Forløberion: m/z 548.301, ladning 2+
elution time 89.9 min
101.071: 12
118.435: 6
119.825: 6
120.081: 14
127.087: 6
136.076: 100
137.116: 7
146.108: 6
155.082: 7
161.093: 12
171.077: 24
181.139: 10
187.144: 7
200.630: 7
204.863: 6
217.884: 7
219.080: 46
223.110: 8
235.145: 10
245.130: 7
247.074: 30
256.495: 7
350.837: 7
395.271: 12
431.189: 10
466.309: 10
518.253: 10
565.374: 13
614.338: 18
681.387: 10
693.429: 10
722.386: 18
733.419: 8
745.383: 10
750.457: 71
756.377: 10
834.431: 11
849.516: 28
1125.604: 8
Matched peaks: 181.139 = y1, 395.271 = y3, 466.309 = y4, 565.374 = y5, 693.429 = y6, 750.457 = y7, 849.516 = y8, 247.074 = b2, 733.419 = y7-17, 219.080 = a2, 101.071 = imm. Q
Proposed sequence: DMVGQVAITR[Label:13C(6)], 0.99
Chemical formula: C39[13C]6H80N14O15S | Intensity explained: 41% | Cleavages seen: 7 of 9 | Protein: 2-oxoglutarate dehydrogenase complex component E1 (OGDH, Q02218) | Precursor neutral mass: 1094.587 Da | Order taken from the database: D1-M2, I8-T9

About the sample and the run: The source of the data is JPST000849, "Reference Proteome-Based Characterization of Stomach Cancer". Taxon: Homo sapiens. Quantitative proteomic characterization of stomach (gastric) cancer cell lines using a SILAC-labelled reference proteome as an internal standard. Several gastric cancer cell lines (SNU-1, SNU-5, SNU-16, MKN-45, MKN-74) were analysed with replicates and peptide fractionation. The sample: strain: MKN-74; material: cells; health: stomach cancer; fraction: fraction 7. The enzyme used for digestion was trypsin. Spectra were acquired by HCD fragmentation; the instrument was Q Exactive.